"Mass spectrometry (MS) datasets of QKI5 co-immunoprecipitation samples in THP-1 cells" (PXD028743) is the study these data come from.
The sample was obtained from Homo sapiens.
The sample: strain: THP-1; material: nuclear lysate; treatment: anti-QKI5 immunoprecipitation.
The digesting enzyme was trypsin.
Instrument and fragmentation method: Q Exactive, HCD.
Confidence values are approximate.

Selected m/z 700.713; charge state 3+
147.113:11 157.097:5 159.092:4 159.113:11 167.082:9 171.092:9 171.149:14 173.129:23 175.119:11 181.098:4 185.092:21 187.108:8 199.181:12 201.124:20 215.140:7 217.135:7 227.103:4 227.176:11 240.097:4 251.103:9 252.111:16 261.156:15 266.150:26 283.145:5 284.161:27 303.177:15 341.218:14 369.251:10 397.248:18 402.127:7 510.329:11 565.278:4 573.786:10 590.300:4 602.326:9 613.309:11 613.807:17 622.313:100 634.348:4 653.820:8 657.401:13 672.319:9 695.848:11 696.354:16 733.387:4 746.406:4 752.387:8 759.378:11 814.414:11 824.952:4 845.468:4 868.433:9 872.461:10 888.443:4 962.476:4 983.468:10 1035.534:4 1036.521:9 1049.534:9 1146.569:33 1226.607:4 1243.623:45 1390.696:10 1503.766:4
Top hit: VTPSVILFPPSSEELKDNK
Confidence: 99%
Mods: none | Elemental formula: C95H154N22O31 | Calculated mass: 2099.1150 Da | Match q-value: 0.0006 | Measured neutral mass: 2099.117 Da | Peptide ends: one end was not made by the enzyme | Order not fixed by the main ion series: V1-T2, P3-I6, P10-S11, S12-E13, E14-D17
Peaks accounted for:
- 147.113: y1
- 261.156: y2
- 746.406: y6
- 962.476: y8
- 1146.569: y10
- 573.786: y10++
- 1243.623: y11
- 622.313: y11++
- 1390.696: y12
- 695.848: y12++
- 1503.766: y13
- 752.387: y13++
- 201.124: b2
- 565.278: y10-NH3++
- 613.309: y11-H2O++
- 173.129: a2
- 157.097: int. PS-CO
- 159.113: int. SV-CO
- 167.082: int. PS-H2O
- 185.092: int. PS
- 187.108: int. SV
- 199.181: int. IL-CO
- 227.176: int. IL
- 266.150: int. PSV-H2O
- 284.161: int. PSV
- 397.248: int. PSVI
- 510.329: int. PSVIL
- 657.401: int. PSVILF
- 696.354: y12++ M+1